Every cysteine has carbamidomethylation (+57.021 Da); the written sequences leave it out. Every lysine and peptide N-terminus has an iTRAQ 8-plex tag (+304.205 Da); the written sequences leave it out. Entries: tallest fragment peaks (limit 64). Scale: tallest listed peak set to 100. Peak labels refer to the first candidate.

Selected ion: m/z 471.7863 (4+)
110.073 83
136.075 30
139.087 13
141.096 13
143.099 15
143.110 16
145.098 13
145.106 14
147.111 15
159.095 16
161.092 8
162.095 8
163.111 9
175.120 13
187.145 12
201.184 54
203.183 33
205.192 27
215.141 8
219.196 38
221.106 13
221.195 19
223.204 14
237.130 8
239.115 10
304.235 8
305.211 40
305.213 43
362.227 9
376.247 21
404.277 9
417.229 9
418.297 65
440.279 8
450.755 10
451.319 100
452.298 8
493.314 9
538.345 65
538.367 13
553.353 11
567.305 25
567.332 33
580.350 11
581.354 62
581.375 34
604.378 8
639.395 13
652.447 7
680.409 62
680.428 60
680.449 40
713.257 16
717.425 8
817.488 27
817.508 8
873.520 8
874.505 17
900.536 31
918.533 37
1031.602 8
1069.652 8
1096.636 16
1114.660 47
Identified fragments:
451.319,y1
538.345,y2
639.395,y3
418.297,b1
581.354,b2
680.428,b3
817.488,b4
918.533,b5
1031.602,b6
717.425,b10++
900.536,b5-H2O
1114.660,b7-H2O
239.115,internal-HT
110.073,H immonium
136.075,Y immonium
305.213,intact tag
Rank 1: LYVHTLTITSK
Posterior probability: 90%
Close rivals: n/a
Theoretical neutral mass: 1883.1342 Da
Mass error: -9.6 ppm
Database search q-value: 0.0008
Precursor neutral mass: 1883.116 Da
Order not shown by the fragments: T7-I8

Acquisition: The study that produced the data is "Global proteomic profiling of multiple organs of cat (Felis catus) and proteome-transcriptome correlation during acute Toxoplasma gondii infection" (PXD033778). The sample is from Felis catus. Cats were orally infected with Toxoplasma gondii PRU cysts or given PBS, and six organs were harvested on day 7 post-infection. iTRAQ 8-plex proteomics compared infected and control cats in each organ. Protease: trypsin. The measurements were made on TripleTOF 5600.